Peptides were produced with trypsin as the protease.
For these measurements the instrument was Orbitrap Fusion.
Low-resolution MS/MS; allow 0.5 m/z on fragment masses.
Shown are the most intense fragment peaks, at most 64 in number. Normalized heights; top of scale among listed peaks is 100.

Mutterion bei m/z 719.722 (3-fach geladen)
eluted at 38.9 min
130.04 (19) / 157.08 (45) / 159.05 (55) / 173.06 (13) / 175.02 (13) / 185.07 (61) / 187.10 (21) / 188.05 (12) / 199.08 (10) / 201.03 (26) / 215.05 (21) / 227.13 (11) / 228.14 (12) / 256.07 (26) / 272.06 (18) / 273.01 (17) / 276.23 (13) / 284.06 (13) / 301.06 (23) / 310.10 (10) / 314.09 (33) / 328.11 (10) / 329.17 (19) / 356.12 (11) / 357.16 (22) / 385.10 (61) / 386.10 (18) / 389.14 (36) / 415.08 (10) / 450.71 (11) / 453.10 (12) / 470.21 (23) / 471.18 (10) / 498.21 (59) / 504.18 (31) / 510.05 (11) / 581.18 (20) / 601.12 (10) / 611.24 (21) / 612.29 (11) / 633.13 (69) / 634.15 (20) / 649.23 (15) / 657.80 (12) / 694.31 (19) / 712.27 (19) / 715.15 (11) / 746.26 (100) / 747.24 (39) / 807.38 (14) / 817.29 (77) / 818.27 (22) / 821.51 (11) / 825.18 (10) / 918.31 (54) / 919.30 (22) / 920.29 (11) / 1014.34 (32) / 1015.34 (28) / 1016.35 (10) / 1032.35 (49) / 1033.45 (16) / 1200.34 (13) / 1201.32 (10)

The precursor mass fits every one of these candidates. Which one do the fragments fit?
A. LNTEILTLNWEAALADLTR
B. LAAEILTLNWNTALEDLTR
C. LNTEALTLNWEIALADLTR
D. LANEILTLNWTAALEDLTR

B; LAAEILTLNWNTALEDLTR.

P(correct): 99%
Explained peaks:
m/z 175.02: y1
m/z 389.14: y3
m/z 504.18: y4
m/z 633.13: y5
m/z 746.26: y6
m/z 817.29: y7
m/z 918.31: y8
m/z 1032.35: y9
m/z 185.07: b2
m/z 256.07: b3
m/z 385.10: b4
m/z 498.21: b5
m/z 611.24: b6
m/z 712.27: b7
m/z 821.51: y14-H2O^2+
m/z 694.31: b7-H2O
m/z 807.38: b8-H2O
m/z 228.14: a3
m/z 157.08: a2 or y1-H2O
m/z 470.21: b9^2+ or a5
m/z 159.05: imm. W
m/z 386.10: b4 iso1
m/z 634.15: y5 iso1
m/z 747.24: y6 iso1
m/z 818.27: y7 iso1
m/z 919.30: y8 iso1
m/z 1033.45: y9 iso1